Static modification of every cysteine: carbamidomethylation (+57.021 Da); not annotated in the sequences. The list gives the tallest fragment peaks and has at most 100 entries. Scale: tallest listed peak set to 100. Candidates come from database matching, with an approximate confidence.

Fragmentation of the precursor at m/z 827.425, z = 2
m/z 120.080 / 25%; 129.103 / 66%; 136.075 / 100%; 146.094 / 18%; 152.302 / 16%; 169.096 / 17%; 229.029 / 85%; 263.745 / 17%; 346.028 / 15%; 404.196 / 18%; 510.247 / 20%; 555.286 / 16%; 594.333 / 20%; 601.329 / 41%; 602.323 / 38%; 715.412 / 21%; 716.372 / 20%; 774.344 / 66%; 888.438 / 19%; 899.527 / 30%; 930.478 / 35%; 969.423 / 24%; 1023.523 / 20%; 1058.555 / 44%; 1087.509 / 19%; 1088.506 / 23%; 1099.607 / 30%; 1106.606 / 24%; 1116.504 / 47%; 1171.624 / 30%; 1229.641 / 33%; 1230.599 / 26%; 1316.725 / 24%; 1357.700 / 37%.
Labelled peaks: 602.323 is y5; 715.412 is y6; 899.527 is y8; 1099.607 is y10; 1357.700 is y12; 169.096 is b2
Candidates:
1. APQEEAEALLELQGR (highly likely)
Matched intensity: 16%
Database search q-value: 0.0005
From protein: Kinesin-like protein KIFC2 (KIFC2, Q96AC6)
Protein positions: 268-282
Protein's organism: Homo sapiens
Observed mass: 1652.835 Da
Order taken from the database: A1-P2, A6-E7, A8-L9, E11-R15

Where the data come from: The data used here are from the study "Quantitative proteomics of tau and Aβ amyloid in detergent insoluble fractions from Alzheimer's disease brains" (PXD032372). The sample was prepared from Homo sapiens. Sample conditions: material: frontal cortex; clinical group: Alzheimer's disease. Protein cleavage by trypsin. Data were collected with HCD fragmentation on Orbitrap Eclipse.